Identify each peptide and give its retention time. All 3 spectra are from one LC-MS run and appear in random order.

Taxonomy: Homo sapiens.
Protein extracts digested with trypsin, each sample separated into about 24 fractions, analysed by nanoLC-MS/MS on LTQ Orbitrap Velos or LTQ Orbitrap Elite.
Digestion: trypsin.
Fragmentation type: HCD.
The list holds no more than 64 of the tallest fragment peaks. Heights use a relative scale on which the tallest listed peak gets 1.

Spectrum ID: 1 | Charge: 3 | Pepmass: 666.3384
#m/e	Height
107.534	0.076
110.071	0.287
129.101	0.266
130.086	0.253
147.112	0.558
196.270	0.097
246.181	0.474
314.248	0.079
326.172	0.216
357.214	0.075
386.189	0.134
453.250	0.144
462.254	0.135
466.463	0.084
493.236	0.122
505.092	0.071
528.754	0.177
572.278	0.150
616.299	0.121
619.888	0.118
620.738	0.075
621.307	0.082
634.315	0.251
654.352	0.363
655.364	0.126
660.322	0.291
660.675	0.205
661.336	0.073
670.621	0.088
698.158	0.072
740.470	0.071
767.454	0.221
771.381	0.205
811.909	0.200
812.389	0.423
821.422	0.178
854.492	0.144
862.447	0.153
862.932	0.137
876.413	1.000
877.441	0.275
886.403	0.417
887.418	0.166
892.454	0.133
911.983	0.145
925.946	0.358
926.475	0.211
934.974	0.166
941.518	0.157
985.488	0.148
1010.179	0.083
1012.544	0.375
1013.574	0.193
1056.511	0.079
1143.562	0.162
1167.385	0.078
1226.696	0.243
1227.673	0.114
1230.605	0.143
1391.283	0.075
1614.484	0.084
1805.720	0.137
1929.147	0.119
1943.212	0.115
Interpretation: (ac)-AAREALLSSAVDHGSDEVK
Confidence in the match: confident
Other candidates: none
Fragment annotation:
y(1)	147.11
y(2)	246.18
y(6)	634.32
y(7)	771.38
y(7)++	386.19
y(8)	886.40
y(9)++	493.24
y(10)	1056.51
y(10)++	528.75
y(11)++	572.28
b(6)	654.35
b(7)	767.45
b(8)	854.49
b(9)	941.52
b(10)	1012.54
b(16)++	811.91
b(17)++	876.41
b(18)++	925.95
y(1)-H2O	129.10
y(1)-NH3	130.09
y(3)-H2O	357.21
y(6)-H2O	616.30
b(9)-H2O++	462.25
p-H2O+++	660.32
p-NH3+++	660.68
immonium H	110.07
Recorded at 31.0 min

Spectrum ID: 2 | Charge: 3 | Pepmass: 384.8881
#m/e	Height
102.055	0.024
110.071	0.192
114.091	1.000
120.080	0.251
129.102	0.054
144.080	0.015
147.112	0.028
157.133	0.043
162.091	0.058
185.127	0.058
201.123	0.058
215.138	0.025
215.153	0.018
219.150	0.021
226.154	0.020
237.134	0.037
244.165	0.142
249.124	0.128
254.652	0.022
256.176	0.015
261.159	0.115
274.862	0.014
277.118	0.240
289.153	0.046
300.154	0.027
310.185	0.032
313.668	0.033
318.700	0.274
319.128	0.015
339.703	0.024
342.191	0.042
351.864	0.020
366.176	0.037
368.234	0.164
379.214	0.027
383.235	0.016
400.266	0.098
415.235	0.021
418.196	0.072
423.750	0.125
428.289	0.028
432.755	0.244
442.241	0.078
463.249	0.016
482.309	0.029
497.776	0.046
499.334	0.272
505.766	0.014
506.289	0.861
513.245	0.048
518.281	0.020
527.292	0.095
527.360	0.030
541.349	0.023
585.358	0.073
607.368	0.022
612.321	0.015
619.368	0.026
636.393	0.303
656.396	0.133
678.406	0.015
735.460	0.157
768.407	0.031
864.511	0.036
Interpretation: (ac)-VFEVHVRPK
Confidence in the match: confident
Other candidates: none
Fragment annotation:
y(1)	147.11
y(2)	244.17
y(3)	400.27
y(4)	499.33
y(5)	636.39
y(5)++	318.70
y(6)	735.46
y(6)++	368.23
y(7)	864.51
y(7)++	432.76
y(8)++	506.29
b(2)	289.15
b(3)	418.20
y(1)-H2O	129.10
y(2)-H2O	226.15
y(3)-NH3	383.24
y(4)-NH3	482.31
y(5)-NH3	619.37
y(5)-NH3++	310.19
y(7)-H2O++	423.75
y(8)-NH3++	497.78
a(1)	114.09
a(2)	261.16
p-NH3+++	379.21
internal VH	237.13
internal FE-CO	249.12
internal VR	256.18
internal FE	277.12
internal EVH	366.18
internal FEVH	513.25
immonium E	102.06
immonium H	110.07
immonium F	120.08
Recorded at 34.5 min

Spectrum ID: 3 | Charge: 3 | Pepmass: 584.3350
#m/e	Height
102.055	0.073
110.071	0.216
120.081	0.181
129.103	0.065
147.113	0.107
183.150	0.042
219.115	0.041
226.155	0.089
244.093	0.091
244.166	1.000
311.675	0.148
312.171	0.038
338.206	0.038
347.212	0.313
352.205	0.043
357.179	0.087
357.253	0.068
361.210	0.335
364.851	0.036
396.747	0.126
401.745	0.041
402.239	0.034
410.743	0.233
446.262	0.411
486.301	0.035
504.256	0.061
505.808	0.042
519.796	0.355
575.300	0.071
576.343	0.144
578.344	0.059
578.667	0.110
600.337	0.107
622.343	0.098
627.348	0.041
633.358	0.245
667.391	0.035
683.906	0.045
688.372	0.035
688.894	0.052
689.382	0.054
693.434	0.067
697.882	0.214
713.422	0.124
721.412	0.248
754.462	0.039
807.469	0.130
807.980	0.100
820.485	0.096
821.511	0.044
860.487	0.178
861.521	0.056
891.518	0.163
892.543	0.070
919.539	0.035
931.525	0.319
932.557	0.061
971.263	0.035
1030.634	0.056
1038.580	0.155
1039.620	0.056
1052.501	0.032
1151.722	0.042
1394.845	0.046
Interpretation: HTRLNVVAFLNELPK
Confidence in the match: confident
Other candidates: none
Fragment annotation:
y(1)	147.11
y(2)	244.17
y(3)	357.25
y(4)	486.30
y(5)	600.34
y(6)	713.42
y(7)	860.49
y(8)	931.53
y(14)++	807.47
b(5)	622.34
b(5)++	311.68
b(6)	721.41
b(6)++	361.21
b(7)	820.49
b(7)++	410.74
b(8)	891.52
b(8)++	446.26
b(9)	1038.58
b(9)++	519.80
b(10)++	576.34
b(11)++	633.36
b(12)++	697.88
y(1)-H2O	129.10
y(2)-H2O	226.16
b(6)-H2O++	352.21
b(7)-H2O++	401.75
p-NH3+++	578.67
internal AF	219.12
internal NE	244.09
internal LNE	357.18
immonium E	102.06
immonium H	110.07
immonium F	120.08
Recorded at 50.6 min